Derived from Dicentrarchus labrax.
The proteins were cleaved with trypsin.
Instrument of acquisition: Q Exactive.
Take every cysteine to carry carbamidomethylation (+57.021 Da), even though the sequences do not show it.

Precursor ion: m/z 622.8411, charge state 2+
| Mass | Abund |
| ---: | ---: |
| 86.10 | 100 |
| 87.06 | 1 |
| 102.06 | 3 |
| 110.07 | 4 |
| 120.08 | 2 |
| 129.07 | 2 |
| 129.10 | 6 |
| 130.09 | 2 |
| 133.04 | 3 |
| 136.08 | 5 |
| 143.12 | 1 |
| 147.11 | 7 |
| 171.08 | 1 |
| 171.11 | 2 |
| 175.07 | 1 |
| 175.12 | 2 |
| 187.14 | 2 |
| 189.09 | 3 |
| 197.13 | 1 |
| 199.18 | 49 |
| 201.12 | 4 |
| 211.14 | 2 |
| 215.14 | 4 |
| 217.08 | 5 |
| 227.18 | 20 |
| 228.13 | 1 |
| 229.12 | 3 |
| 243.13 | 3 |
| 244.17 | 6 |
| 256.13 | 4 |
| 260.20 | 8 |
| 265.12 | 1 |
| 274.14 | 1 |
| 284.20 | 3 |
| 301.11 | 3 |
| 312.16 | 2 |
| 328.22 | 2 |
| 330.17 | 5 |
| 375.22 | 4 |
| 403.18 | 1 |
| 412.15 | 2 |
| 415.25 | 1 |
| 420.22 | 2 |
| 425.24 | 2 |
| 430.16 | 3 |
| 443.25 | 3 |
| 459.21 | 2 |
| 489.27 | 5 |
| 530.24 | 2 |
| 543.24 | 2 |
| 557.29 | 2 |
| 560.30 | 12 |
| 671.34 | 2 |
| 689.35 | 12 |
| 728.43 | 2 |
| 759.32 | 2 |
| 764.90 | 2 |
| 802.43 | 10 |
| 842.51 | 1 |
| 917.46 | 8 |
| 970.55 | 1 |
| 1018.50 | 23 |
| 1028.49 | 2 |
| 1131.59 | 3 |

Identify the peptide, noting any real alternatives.
ILTDIEANDLK
Confidence: 99%
Alternatives: none

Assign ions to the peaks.
86.10: L/I immonium
199.18: a2
1018.50: y9
227.18: b2
560.30: y5
689.35: y6
802.43: y7
917.46: y8
260.20: y2
147.11: y1
129.10: y1-H2O
330.17: LTD internal
489.27: y4
217.08: TD internal
201.12: DI-CO internal
215.14: LT internal
375.22: y3
189.09: TD-CO internal
443.25: b4
229.12: DI internal
430.16: EAND internal
301.11: AND internal
243.13: IE internal
102.06: E immonium
1131.59: y10
312.16: LTD-H2O internal
130.09: y1-NH3
187.14: LT-CO internal
459.21: TDIE internal
671.34: y6-H2O
557.29: y10-H2O++
328.22: b3
425.24: b4-H2O
87.06: N immonium
415.25: a4
197.13: LT-H2O internal